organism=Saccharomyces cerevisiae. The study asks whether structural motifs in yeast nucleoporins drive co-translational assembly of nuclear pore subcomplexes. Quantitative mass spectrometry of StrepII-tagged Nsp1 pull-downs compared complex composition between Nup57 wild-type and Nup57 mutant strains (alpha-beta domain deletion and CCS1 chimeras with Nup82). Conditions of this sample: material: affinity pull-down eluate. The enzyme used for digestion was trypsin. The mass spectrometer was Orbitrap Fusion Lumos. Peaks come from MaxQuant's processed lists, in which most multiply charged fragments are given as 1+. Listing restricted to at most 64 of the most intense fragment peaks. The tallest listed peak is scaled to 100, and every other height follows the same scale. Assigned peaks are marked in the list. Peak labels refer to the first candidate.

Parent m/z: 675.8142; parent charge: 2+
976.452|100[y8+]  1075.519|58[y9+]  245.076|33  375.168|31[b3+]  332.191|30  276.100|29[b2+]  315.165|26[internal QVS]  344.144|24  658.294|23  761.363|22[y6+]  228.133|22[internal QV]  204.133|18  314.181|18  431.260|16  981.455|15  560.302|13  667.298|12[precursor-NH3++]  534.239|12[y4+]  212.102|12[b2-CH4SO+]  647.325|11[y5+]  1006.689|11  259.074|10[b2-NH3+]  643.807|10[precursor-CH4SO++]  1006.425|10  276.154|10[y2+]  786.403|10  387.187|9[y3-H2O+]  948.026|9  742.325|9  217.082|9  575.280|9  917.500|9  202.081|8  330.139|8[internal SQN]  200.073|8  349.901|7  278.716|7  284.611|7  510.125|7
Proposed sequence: M(+15.99)QVSQNLEEEK [0.99]
Modifications: oxidation on M1 | Elemental formula: C54H91N15O23S | Calculated monoisotopic mass: 1349.6133 Da | Precursor error: +0.4 ppm | Cleavages seen: 6 of 10 | Measured neutral mass: 1349.614 Da